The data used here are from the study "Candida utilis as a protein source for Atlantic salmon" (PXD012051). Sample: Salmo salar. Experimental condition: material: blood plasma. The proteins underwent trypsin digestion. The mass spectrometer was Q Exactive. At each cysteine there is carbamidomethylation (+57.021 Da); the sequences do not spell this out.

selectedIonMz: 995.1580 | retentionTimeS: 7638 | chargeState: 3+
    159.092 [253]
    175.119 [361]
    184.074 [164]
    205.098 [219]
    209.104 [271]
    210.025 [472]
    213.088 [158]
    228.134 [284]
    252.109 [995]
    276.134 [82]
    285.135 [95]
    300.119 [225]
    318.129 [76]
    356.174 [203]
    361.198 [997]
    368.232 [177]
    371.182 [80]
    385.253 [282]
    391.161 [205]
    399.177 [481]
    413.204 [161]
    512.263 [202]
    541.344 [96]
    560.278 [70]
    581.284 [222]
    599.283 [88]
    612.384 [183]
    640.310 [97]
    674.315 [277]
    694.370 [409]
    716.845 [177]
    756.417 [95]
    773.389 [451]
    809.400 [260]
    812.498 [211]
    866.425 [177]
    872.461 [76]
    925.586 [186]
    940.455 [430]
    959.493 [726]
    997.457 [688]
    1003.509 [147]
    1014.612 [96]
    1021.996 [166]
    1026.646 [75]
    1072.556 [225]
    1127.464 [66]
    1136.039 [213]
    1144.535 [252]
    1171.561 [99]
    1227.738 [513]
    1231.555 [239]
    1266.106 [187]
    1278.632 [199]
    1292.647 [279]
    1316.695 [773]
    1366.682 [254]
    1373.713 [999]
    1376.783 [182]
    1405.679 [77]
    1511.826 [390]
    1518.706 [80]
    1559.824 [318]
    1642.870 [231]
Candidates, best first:
- HFLQACPDCLVMHFSNTITVAGVPIR [0.90]
Formula: C132H207N37O36S3
Mass error: -4.9 ppm
Matched intensity: 14%
Cleavages seen: 10 of 25
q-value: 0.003
From protein: Saxitoxin and tetrodotoxin-binding protein 1 (LOC106611802, A0A1S3SU51)
Taxon: Salmo salar
Observed mass: 2982.452 Da
Cleavage: one end was not made by the enzyme
Marked peaks: 175.119 is y1, 285.135 is b2, 368.232 is y3-NH3, 385.253 is y3, 541.344 is y5, 612.384 is y6, 756.417 is y14^2, 812.498 is y8, 925.586 is y9, 1026.646 is y10, 1511.826 is y14, 1642.870 is y15